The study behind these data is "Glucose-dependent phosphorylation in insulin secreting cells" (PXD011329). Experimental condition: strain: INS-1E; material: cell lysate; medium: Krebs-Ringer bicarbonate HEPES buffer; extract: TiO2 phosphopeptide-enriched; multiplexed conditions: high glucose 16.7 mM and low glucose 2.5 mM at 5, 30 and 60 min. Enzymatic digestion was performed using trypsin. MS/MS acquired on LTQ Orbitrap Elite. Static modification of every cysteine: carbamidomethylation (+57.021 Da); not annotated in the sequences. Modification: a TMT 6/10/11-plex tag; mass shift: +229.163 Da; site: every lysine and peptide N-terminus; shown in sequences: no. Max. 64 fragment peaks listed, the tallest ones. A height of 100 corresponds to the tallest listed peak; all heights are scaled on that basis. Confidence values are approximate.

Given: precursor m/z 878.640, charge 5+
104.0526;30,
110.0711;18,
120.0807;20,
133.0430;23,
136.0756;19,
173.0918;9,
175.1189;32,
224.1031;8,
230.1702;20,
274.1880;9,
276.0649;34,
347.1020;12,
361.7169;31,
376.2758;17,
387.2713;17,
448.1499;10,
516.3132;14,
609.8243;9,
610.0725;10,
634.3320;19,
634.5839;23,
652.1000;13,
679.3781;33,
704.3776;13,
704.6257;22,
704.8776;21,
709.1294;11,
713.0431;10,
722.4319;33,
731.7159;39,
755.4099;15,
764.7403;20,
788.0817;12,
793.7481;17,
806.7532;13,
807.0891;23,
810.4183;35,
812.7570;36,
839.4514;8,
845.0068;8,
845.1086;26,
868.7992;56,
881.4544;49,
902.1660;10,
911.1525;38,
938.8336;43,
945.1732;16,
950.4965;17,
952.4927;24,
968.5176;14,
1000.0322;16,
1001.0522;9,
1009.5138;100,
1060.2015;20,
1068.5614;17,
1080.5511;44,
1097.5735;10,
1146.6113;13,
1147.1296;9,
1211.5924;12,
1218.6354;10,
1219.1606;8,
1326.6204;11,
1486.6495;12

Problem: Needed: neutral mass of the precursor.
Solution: That works out to 4388.164 Da: (m/z − 1.00728) × 5.

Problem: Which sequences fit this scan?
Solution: IRDEDKESTFGYVHGVSGPVVTACDMAGAAMYELVR, 99%

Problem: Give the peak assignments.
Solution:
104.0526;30 imm(M),
110.0711;18 imm(H),
120.0807;20 imm(F),
133.0430;23 imm(C(cam)),
136.0756;19 imm(Y),
173.0918;9 int(TA),
175.1189;32 y1,
224.1031;8 n/a,
230.1702;20 cleaved tag,
274.1880;9 y2,
276.0649;34 int(CD),
347.1020;12 int(ACD),
361.7169;31 n/a,
376.2758;17 n/a,
387.2713;17 y3,
448.1499;10 int(TACD),
516.3132;14 y4,
609.8243;9 n/a,
610.0725;10 n/a,
634.3320;19 n/a,
634.5839;23 n/a,
652.1000;13 n/a,
679.3781;33 y5,
704.3776;13 n/a,
704.6257;22 n/a,
704.8776;21 n/a,
709.1294;11 n/a,
713.0431;10 n/a,
722.4319;33 n/a,
731.7159;39 b15+++,
755.4099;15 n/a,
764.7403;20 b16+++,
788.0817;12 n/a,
793.7481;17 b17+++,
806.7532;13 n/a,
807.0891;23 n/a,
810.4183;35 y6,
812.7570;36 b18+++,
839.4514;8 n/a,
845.0068;8 n/a,
845.1086;26 b19+++,
868.7992;56 n/a,
881.4544;49 y7,
902.1660;10 n/a,
911.1525;38 b21+++,
938.8336;43 n/a,
945.1732;16 n/a,
950.4965;17 b12++,
952.4927;24 y8,
968.5176;14 b23+++,
1000.0322;16 b13++,
1001.0522;9 n/a,
1009.5138;100 y9,
1060.2015;20 b25+++,
1068.5614;17 b14++,
1080.5511;44 y10,
1097.5735;10 n/a,
1146.6113;13 b16++,
1147.1296;9 n/a,
1211.5924;12 y11,
1218.6354;10 b18++,
1219.1606;8 n/a,
1326.6204;11 y12,
1486.6495;12 y13

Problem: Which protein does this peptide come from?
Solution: V-type proton ATPase catalytic subunit A (Atp6v1a, A0A1W2Q641), residues 55 to 90.

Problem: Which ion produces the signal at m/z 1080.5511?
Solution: m/z: 1080.5511 | Ion: y10 | Description: the last 10 residues (AGAAMYELVR), charge 1+

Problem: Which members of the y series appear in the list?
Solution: y1, y2, y3, y4, y5, y6, y7, y8, y9, y10, y11, y12 and y13.

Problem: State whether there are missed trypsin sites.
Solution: 2 missed, following R2 and K6.